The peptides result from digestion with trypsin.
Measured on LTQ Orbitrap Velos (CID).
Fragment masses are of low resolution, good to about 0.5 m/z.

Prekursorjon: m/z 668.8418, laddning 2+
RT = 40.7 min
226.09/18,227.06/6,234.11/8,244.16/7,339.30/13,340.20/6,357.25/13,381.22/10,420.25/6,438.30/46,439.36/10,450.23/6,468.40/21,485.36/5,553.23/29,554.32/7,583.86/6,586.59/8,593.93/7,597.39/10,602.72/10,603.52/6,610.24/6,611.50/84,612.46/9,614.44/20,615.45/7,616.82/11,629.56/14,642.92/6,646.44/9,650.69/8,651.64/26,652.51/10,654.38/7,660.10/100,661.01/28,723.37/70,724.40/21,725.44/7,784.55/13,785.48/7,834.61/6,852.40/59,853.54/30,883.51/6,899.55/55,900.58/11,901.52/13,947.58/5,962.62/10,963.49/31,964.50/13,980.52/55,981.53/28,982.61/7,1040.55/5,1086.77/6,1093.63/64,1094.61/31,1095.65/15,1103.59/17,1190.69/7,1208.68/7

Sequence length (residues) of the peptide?
12 residues.

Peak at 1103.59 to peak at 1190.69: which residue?
The two peaks differ by 87.10; this matches serine (S), residue mass 87.03.

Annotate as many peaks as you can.
m/z 234.11: y2 +SK
m/z 381.22: y3 +F
m/z 438.30: y4 +G
m/z 553.23: y5 +D
m/z 723.37: y7 +GI
m/z 852.40: y8 +E
m/z 980.52: y9 +Q
m/z 1093.63: y10 +L
m/z 611.50: y11^2 +K
m/z 244.16: b2 +DK
m/z 357.25: b3 +L
m/z 485.36: b4 +Q
m/z 614.44: b5 +E
m/z 784.55: b7 +GI
m/z 899.55: b8 +D
m/z 450.23: b8^2
m/z 1103.59: b10 +GF
m/z 1190.69: b11 +S
m/z 420.25: y4-H2O
m/z 963.49: y9-NH3
m/z 226.09: b2-H2O
m/z 339.30: b3-H2O
m/z 468.40: b4-NH3
m/z 597.39: b5-NH3
m/z 654.38: b6-NH3
m/z 660.10: prec-H2O^2
m/z 439.36: y4 13C
m/z 554.32: y5 13C
m/z 615.45: b5 13C
m/z 724.40: y7 13C
m/z 785.48: b7 13C
m/z 853.54: y8 13C
m/z 900.58: b8 13C
m/z 964.50: y9-NH3 13C
m/z 981.53: y9 13C
m/z 1094.61: y10 13C

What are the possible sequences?
DKLQEGIDGFSK
How sure: 99%
Could also be: none

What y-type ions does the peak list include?
y2, y3, y4, y5, y7, y8, y9, y10 and y11.

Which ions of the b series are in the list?
b2, b3, b4, b5, b7, b8, b10 and b11.

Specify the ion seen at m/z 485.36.
For m/z 485.36, the assignment is b4: the first 4 residues (DKLQ), charge 1+.

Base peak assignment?
m/z: 660.10 | Ion: prec-H2O^2 | Description: the whole peptide after loss of water